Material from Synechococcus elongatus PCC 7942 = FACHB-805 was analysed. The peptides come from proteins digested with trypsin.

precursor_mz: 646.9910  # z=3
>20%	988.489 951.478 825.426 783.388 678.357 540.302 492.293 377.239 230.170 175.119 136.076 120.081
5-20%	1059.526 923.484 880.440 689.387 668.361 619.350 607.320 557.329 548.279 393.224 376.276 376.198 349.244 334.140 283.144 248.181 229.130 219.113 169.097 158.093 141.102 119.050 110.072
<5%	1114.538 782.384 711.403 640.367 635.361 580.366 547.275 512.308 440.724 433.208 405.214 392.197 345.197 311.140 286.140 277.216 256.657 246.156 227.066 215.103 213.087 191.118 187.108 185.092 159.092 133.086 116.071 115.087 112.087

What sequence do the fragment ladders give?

Precursor m/z = 646.9910, charge = 3+, neutral mass = 1937.951 Da.

y fragments, read from the C-terminus, starting with one water and one proton (19.018):
y1 175.119: +156.101 = R
y2 246.156: +71.037 = A
y3 393.224: +147.068 = F
y4 492.293: +99.069 = V
y5 607.320: +115.027 = D
y6 678.357: +71.037 = A
y7 825.426: +147.069 = F
y8 988.489: +163.063 = Y
y9 1059.526: +71.037 = A
MH+ - last y ion: 879.43 = unidentified residues

b series, read from the N-terminus, starting from a proton (1.007):
b1 377.239: +376.232 = F with the terminal +229.16
b2 540.302: +163.063 = Y
b3 668.361: +128.059 = Q
b4 783.388: +115.027 = D
b5 880.440: +97.052 = P
b6 951.478: +71.038 = A
b7 1114.538: +163.060 = Y

Record: peptide [TMT6plex]-FYQDPAYFADVFAR, matched; mass 1937.951 Da, calculated.

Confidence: 0.99
Ions assigned:
175.119,y1+
246.156,y2+
393.224,y3+
492.293,y4+
607.320,y5+
678.357,y6+
825.426,y7+
988.489,y8+
1059.526,y9+
377.239,b1+
540.302,b2+
668.361,b3+
783.388,b4+
880.440,b5+
951.478,b6+
1114.538,b7+
158.093,y1-NH3+
229.130,y2-NH3+
376.198,y3-NH3+
349.244,a1+
512.308,a2+
640.367,a3+
923.484,a6+
141.102,PA-CO internal
169.097,PA internal
185.092,DP-CO internal
187.108,DV-CO internal
191.118,FA-CO internal
213.087,DP internal
215.103,DV internal
219.113,FA internal
283.144,YF-CO internal
286.140,ADV internal
311.140,YF internal
334.140,FAD internal
433.208,FADV internal
112.087,R-NH3 immonium
120.081,F immonium
136.076,Y immonium
230.170,tag ion